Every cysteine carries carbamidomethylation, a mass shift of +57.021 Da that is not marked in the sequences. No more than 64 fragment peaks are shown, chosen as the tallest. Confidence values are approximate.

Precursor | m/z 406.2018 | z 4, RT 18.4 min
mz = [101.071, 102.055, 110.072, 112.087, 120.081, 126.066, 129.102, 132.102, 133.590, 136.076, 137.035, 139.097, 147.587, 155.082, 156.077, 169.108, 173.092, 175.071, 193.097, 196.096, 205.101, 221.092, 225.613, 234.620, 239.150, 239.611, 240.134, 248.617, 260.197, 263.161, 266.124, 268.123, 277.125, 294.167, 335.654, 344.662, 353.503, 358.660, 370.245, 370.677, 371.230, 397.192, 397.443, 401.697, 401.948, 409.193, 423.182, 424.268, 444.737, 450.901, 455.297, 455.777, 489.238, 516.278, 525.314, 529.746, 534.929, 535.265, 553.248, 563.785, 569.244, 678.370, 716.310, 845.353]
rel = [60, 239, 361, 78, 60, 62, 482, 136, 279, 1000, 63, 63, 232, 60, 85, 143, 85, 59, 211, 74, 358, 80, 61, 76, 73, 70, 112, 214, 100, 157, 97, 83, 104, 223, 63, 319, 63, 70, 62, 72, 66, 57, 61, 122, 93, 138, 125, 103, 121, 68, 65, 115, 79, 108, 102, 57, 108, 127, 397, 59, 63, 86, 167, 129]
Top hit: RHDSGYEVH(+15.99)HQKL
Probability correct: 0.90
Could also be: nothing close
Monoisotopic mass: 1620.7757 Da | Precursor mass error: +1.5 ppm | Share of listed intensity explained: 63% | Cleavages seen: 10 of 12 | Source protein: Amyloid-beta precursor protein (APP, P05067) | Location: 676-688 | Taxon: Homo sapiens | Observed mass: 1620.778 Da | Order not fixed by the main ion series: R1-H2, H10-Q11
Peak labels:
132.102: y1
260.197: y2
525.314: y4
263.161: y4++
678.370: y5
563.785: y9++
294.167: b2
147.587: b2++
409.193: b3
205.101: b3++
248.617: b4++
553.248: b5
277.125: b5++
716.310: b6
358.660: b6++
845.353: b7
423.182: b7++
370.245: y3-H2O
371.230: y3-NH3
444.737: y7-H2O++
196.096: b3-H2O++
239.611: b4-H2O++
268.123: b5-H2O++
401.697: p-H2O++++
401.948: p-NH3++++
193.097: internal GY-CO
221.092: internal GY
266.124: internal HQ
101.071: Imm-Q
102.055: Imm-E
110.072: Imm-H
112.087: Imm-R-NH3
136.076: Imm-Y

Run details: The material is from Homo sapiens. Conditions of this sample: material: prefrontal cortex, sarkosyl-insoluble filament extract; clinical group: FTLD-TDP type C; extract: sarkosyl-insoluble, chymotrypsin digest; fraction: 1. Proteins were proteolysed with chymotrypsin. Spectra were acquired by HCD fragmentation; the instrument was Q Exactive Plus.